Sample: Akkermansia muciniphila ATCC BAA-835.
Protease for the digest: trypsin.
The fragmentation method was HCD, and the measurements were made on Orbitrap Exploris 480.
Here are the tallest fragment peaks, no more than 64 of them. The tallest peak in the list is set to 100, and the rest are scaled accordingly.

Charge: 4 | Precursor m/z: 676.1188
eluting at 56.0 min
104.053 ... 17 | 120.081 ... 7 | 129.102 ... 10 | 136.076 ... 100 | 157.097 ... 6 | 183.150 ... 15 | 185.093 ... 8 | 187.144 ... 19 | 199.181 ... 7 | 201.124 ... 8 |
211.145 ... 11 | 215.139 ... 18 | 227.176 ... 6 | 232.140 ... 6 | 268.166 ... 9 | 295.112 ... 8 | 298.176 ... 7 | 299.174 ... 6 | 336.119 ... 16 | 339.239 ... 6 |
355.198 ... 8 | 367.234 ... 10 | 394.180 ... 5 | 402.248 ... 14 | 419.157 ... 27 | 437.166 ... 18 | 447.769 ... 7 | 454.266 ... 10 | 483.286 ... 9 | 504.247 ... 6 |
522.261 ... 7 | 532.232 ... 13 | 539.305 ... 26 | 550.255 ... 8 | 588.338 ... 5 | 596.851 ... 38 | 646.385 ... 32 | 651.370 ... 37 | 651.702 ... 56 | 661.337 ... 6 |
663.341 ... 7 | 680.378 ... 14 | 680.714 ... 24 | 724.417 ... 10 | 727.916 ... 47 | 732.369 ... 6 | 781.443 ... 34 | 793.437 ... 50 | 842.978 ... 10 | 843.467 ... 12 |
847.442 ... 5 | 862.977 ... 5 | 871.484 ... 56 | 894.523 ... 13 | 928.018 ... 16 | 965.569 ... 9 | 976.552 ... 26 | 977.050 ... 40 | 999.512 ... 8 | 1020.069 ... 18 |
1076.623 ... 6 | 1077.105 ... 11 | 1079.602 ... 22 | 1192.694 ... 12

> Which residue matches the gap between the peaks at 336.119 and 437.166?
Spacing 101.047 -> threonine (T), residue mass 101.048.

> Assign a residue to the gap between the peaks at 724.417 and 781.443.
Subtraction gives 57.026, which matches the residue mass of glycine (G) (57.021).

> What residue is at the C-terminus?
That is arginine (R).

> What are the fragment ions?
232.140 is y2 +GR, 402.248 is y4 +GI, 539.305 is y5 +H, 724.417 is y7 +GK, 781.443 is y8 +G, 894.523 is y9 +L, 447.769 is y9++, 965.569 is y10 +A, 483.286 is y10++, 1079.602 is y11 +N, 1192.694 is y12 +L, 596.851 is y12++, 646.385 is y13++ +V, 727.916 is y14++ +Y, 793.437 is y15++ +M, 842.978 is y16++ +V, 871.484 is y17++ +G, 928.018 is y18++ +L, 976.552 is y19++ +P, 651.370 is y19+++, 1020.069 is y20++ +S, 680.378 is y20+++, 1076.623 is y21++ +L, 336.119 is b3 +DGY, 437.166 is b4 +T, 550.255 is b5 +L, 663.341 is b6 +L, 588.338 is y12-NH3++, 862.977 is y17-NH3++, 419.157 is b4-H2O, 732.369 is b7-H2O, 999.512 is b10-H2O, 522.261 is a5, 129.102 is internal-GV-CO, 157.097 is internal-GV, 183.150 is internal-PL-CO, 185.093 is internal-SP, 187.144 is internal-TL-CO, 199.181 is internal-LL-CO, 201.124 is internal-LS, 211.145 is internal-PL, 215.139 is internal-TL, 227.176 is internal-LL, 268.166 is internal-PLG, 295.112 is internal-MY, 298.176 is internal-LSP, 299.174 is internal-LNA, 355.198 is internal-SPLG, 367.234 is internal-PLGV, 394.180 is internal-VMY, 661.337 is internal-PLGVMY, 104.053 is immonium M, 136.076 is immonium Y, 651.702 is y19+++ isotope, 680.714 is y20+++ isotope, 977.050 is y19++ isotope

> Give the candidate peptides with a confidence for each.
DGYTLLSPLGVMYVLNALGGKHGIGR - 99%

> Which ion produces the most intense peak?
m/z 136.076, ion immonium Y, the immonium ion of tyrosine.